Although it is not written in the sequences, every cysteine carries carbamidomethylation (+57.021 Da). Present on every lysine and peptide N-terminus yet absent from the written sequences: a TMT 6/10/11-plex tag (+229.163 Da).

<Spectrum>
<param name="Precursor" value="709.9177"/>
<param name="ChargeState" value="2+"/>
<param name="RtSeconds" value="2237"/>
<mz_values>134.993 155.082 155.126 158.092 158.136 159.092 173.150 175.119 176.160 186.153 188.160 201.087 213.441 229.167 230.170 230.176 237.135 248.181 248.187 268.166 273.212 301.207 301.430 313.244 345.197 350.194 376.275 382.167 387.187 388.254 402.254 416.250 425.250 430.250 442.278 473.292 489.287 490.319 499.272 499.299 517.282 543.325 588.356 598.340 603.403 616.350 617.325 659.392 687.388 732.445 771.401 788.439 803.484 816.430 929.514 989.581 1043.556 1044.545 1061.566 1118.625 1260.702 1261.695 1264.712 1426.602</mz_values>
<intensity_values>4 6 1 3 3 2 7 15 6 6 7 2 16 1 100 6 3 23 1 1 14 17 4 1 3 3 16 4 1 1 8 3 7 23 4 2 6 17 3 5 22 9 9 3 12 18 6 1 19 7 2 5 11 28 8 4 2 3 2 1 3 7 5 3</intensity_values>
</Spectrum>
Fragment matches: 201.087 [int. AE]; 230.170 [tag ion]; 273.212 [a1]; 301.207 [b1]; 376.275 [y1]; 387.187 [int. ESVA]; 402.254 [a2]; 430.250 [b2]; 473.292 [y2-NH3]; 489.287 [a3]; 490.319 [y2]; 499.272 [b3-H2O]; 517.282 [b3]; 588.356 [a4]; 598.340 [b4-H2O]; 603.403 [y3]; 616.350 [b4]; 659.392 [a5]; 687.388 [b5]; 732.445 [y4]; 788.439 [a6]; 803.484 [y5]; 816.430 [b6]; 929.514 [b7]; 989.581 [y7]; 1043.556 [b8]; 1118.625 [y8]
Ranking: {"AESVAEINK": "99%"}
Elemental formula: C56[13C]8H109N13[15N]2O20 | Cleavages seen: 8 of 8 | Source protein: Sacsin (Sacs, Q9JLC8)
Looks chimeric with: WSGGPGPREEDADTPGLR (3+), giving 175.119 [y1]; 442.278 [y4]; 543.325 [y5]; 617.325 [b4]; 771.401 [b6]

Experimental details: The sample is from Mus musculus. Digestion was done with trypsin. Instrument: Q Exactive HF, HCD.